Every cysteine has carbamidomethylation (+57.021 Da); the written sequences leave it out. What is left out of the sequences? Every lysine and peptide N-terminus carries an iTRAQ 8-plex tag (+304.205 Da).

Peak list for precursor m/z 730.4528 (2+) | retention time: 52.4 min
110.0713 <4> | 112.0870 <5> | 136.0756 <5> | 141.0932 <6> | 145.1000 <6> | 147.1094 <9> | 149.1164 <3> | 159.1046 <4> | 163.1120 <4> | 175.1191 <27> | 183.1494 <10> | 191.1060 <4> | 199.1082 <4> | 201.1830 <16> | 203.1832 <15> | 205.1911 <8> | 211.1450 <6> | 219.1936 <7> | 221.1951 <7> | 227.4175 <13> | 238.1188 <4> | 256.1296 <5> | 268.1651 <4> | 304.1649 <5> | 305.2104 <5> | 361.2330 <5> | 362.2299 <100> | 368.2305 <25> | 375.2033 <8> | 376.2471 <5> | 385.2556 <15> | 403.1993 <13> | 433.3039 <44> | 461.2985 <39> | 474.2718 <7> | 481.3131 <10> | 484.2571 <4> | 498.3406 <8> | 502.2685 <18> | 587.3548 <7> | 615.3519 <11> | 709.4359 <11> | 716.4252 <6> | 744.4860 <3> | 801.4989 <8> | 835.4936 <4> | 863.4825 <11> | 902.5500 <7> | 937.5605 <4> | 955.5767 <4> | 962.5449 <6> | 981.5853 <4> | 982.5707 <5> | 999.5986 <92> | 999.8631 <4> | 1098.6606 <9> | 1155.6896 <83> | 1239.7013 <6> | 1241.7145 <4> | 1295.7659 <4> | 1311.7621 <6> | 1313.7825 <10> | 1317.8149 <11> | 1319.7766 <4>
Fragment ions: 175.1191 y1; 385.2556 y3; 498.3406 y4; 744.4860 y6; 801.4989 y7; 902.5500 y8; 999.5986 y9; 1098.6606 y10; 362.2299 b1; 461.2985 b2; 716.4252 b5; 863.4825 b6; 962.5449 b7; 368.2305 y3-NH3; 481.3131 y4-NH3; 981.5853 y9-H2O; 982.5707 y9-NH3; 433.3039 a2; 835.4936 a6; 183.1494 LP-CO internal; 199.1082 PT internal; 211.1450 LP internal; 238.1188 PTG-H2O internal; 256.1296 PTG internal; 304.1649 GFV internal; 403.1993 PTGF internal; 502.2685 PTGFV internal; 615.3519 PTGFVL internal; 112.0870 immonium R-NH3; 305.2104 cleaved tag
Top candidate: GVPTGFVLPIR
P(correct): 99%
Modifications: only the fixed ones | Molecular formula: C62[13C]7H114N17[15N]O16 | Theoretical neutral mass: 1458.8865 Da | Backbone bonds with an ion: 9 of 10 | Taxon: Capra hircus

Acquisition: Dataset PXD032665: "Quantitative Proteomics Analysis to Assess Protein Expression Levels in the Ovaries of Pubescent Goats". Material from Capra hircus was analysed. The sample: strain: Anhui white goat; material: ovary; itraq mix: prepubertal and pubertal ovaries. The peptides come from proteins digested with trypsin. MS instrument: Q Exactive HF.